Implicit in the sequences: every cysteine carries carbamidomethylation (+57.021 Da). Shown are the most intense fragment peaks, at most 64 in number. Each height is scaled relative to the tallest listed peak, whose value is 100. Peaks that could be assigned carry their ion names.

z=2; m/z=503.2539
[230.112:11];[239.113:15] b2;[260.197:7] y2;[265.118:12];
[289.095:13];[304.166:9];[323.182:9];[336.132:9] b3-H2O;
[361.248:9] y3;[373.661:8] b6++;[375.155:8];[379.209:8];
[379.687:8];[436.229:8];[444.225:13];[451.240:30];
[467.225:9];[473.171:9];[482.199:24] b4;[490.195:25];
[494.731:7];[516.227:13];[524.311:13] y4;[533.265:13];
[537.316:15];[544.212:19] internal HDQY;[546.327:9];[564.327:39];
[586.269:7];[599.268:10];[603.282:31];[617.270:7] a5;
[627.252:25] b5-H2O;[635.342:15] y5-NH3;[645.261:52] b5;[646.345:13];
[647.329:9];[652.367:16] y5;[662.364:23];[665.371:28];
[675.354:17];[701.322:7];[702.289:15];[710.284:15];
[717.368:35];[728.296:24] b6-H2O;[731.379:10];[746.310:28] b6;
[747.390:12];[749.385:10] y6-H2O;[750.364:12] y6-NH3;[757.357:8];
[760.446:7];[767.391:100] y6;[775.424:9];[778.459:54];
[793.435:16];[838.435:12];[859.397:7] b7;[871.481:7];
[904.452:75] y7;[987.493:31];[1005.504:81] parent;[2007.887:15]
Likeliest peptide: THDQYTLK
Confidence: 99%
Theoretical neutral mass: 1004.4927 Da | Precursor error: +0.5 ppm | Bond coverage: 7 of 7 | Residues whose order the peaks leave open: none

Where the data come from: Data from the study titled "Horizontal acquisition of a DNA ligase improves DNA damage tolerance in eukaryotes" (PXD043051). The specimen is from Adineta vaga. The sample: material: whole animal soluble protein extract. The enzyme used for digestion was trypsin. Acquired on timsTOF Pro.